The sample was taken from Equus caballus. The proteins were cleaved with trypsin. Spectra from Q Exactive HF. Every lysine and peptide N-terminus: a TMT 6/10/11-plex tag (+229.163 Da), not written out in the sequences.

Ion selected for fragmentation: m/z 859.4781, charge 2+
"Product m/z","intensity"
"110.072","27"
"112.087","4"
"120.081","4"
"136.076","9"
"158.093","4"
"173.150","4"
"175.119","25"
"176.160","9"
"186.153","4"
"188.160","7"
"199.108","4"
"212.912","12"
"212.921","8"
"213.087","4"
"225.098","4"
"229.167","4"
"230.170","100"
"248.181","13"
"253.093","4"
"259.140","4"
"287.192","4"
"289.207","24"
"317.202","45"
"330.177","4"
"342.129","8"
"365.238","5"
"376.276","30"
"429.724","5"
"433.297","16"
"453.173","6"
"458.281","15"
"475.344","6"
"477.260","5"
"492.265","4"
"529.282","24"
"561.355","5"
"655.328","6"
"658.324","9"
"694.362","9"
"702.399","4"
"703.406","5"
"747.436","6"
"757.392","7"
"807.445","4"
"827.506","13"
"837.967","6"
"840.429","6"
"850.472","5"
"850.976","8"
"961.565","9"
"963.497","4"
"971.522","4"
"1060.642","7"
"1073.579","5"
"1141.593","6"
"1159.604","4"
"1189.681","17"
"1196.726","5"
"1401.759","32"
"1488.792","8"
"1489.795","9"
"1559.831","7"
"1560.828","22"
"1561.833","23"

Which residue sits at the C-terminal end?
R, that is, arginine.

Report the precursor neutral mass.
1716.942 Da, where the mass equals 2 times (m/z − 1.00728).

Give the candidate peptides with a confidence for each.
SPDEVTLTSIVATR (99%)

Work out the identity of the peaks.
112.087 = imm. R-NH3, 158.093 = y1-NH3, 175.119 = y1, 230.170 = whole tag, 259.140 = y2-NH3, 289.207 = a1, 317.202 = b1, 330.177 = y3-NH3, 342.129 = internal-PDE, 529.282 = b3, 655.328 = internal-PDEVTL, 658.324 = b4, 747.436 = y7, 757.392 = b5, 840.429 = b6-H2O, 850.472 = parent-H2O(2+), 850.976 = parent-H2O(2+) 13C, 961.565 = y9, 971.522 = b7, 1060.642 = y10, 1141.593 = b9-H2O, 1159.604 = b9, 1189.681 = y11, 1401.759 = y13

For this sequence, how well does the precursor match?
Calc. m/z 859.4803, error -2.6 ppm.